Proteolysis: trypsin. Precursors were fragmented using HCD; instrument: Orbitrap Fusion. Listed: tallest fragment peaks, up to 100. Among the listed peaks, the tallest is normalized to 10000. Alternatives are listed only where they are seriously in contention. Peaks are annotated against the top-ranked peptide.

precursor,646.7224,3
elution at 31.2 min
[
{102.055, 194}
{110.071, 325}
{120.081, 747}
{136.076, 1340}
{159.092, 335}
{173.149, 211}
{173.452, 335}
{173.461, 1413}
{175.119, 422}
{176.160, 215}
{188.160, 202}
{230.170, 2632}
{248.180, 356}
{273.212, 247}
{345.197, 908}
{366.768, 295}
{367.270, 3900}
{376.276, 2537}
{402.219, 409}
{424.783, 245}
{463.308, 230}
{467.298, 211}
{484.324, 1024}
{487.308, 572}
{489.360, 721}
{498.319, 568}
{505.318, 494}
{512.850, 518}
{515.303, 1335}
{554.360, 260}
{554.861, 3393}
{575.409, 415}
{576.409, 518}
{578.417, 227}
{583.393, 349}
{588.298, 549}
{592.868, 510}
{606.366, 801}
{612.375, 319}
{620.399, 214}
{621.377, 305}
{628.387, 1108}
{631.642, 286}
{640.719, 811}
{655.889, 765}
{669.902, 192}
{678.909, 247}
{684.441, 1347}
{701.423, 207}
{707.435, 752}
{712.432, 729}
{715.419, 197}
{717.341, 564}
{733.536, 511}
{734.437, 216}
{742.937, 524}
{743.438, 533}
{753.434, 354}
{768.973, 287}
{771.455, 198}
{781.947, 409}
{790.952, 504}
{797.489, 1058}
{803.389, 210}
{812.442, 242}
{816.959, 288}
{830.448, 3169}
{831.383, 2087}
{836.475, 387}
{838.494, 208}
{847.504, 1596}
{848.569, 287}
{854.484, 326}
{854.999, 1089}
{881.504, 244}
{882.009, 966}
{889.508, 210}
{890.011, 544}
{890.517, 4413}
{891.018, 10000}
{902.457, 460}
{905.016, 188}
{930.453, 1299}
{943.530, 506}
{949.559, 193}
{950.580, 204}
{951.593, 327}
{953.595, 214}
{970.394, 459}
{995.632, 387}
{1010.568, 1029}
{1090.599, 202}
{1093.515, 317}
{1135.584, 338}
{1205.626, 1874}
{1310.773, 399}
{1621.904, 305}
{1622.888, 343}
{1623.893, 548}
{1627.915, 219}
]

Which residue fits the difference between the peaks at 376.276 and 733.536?
The difference is 357.260, which corresponds to lysine (K) with a TMT 6/10/11-plex tag, residue mass 357.258.

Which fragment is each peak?
376.276  y1 +K[TMT6plex]
733.536  y2 +K[TMT6plex]
367.270  y2 2+
848.569  y3 +D
424.783  y3 2+
995.632  y4 +F
498.319  y4 2+
554.861  y5 2+ +I
612.375  y6 2+ +D
1310.773  y7 +S
655.889  y7 2+
712.432  y8 2+ +I
768.973  y9 2+ +I
797.489  y10 2+ +G
345.197  b1 +[TMT6plex]-D
402.219  b2 +G
515.303  b3 +I
628.387  b4 +I
715.419  b5 +S
830.448  b6 +D
943.530  b7 +I
1090.599  b8 +F
1205.626  b9 +D
781.947  b10 2+ +K[TMT6plex]
812.442  b6-H2O
487.308  a3
640.719  parent-H2O 3+
120.081  imm. F
230.170  cleaved tag

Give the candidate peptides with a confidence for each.
[TMT6plex]-DGIISDIFDK[TMT6plex]K[TMT6plex], very high
Likely co-fragmented peptide: [TMT6plex]-GWDENVYYTVPLVR/3 at m/z 647.34, with y1 175.119, y4 484.324, y5 583.393, b3 588.298, y6 684.441, b4 717.341, b5 831.383, y7 847.504, b6 930.453, y8 1010.568, b7 1093.515